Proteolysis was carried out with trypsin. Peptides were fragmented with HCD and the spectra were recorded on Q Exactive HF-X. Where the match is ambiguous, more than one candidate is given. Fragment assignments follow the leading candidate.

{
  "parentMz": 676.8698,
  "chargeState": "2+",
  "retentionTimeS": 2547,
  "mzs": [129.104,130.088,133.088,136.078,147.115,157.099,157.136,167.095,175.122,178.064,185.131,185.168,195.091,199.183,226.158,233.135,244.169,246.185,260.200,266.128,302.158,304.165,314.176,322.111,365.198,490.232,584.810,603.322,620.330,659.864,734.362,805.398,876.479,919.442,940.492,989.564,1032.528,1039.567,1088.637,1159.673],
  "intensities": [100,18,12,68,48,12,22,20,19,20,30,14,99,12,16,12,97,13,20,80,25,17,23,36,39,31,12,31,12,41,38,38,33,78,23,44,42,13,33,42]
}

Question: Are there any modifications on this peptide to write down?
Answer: The answer is no.

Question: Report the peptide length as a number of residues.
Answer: A total of 11 residues.

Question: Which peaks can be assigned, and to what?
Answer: 129.104 [y1-18]; 130.088 [y1-17]; 136.078 [imm. Y]; 147.115 [y1]; 157.136 [a2]; 185.131 [b2]; 260.200 [y2]; 314.176 [b3]; 584.810 [y9(2+)]; 620.330 [y10(2+)]; 940.492 [y7]; 1039.567 [y8]

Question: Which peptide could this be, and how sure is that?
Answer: LAEVMKEYELK
Confidence: very strong, 99%
Alternative assignments: none close
Probably co-isolated: GHAVITELTGEVK (2+, m/z 677.38): 195.091 [b2]; 246.185 [y2]; 266.128 [b3]; 365.198 [b4]; 876.479 [y8]; 989.564 [y9]; 1088.637 [y10]; 1159.673 [y11]